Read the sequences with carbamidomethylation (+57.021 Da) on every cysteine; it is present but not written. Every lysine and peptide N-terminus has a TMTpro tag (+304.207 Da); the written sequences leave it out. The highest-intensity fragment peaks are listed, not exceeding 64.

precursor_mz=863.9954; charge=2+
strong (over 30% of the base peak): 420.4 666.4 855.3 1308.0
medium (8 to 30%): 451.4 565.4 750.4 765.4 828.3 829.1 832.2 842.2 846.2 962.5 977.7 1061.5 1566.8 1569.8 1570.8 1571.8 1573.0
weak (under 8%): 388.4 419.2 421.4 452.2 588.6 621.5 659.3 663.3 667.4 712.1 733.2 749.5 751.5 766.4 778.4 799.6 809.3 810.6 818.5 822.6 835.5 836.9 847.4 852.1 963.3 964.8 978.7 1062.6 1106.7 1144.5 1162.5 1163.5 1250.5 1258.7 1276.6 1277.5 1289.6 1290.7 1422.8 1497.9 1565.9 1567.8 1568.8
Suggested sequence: N(deam)GGSEIVVTNK, probability 99%
Molecular formula: C62[13C]14H129N15[15N]4O25
Mass error: +0.3 ppm
Matched intensity: 67%
Backbone bonds with an ion: 7 of 10
Protein: E3 ubiquitin-protein ligase NEDD4 (NEDD4, P46934)
Residues: 1136-1146
Organism: Homo sapiens
Neutral mass: 1725.976 Da
Order not fixed by the main ion series: G2-S4, I6-V7
Annotated peaks: {"451.4": "y1", "565.4": "y2", "666.4": "y3", "765.4": "y4", "977.7": "y6", "1106.7": "y7", "1308.0": "y10", "420.4": "b1", "621.5": "b4", "750.4": "b5", "962.5": "b7", "1061.5": "b8", "1162.5": "b9", "1276.6": "b10", "1290.7": "y10-17", "1144.5": "b9-18", "1258.7": "b10-18", "835.5": "a6", "855.3": "precursor-18^2+", "421.4": "b1 isotope", "452.2": "y1 isotope", "667.4": "y3 isotope", "751.5": "b5 isotope", "766.4": "y4 isotope", "963.3": "b7 isotope", "978.7": "y6 isotope", "1062.6": "b8 isotope", "1163.5": "b9 isotope", "1277.5": "b10 isotope"}

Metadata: Sample origin: Homo sapiens. Sample conditions: material: cultured cells; health: pancreatic ductal adenocarcinoma (KRAS mutant); extract: total peptides (global proteome); multiplexed conditions: SCH772984 1 uM vs vehicle (DMSO), 1 h and 24 h; fraction: 16. Cleaved with trypsin. Instrument = Orbitrap Fusion Lumos; fragmentation = CID. Fragment masses are of low resolution, good to about 0.5 m/z.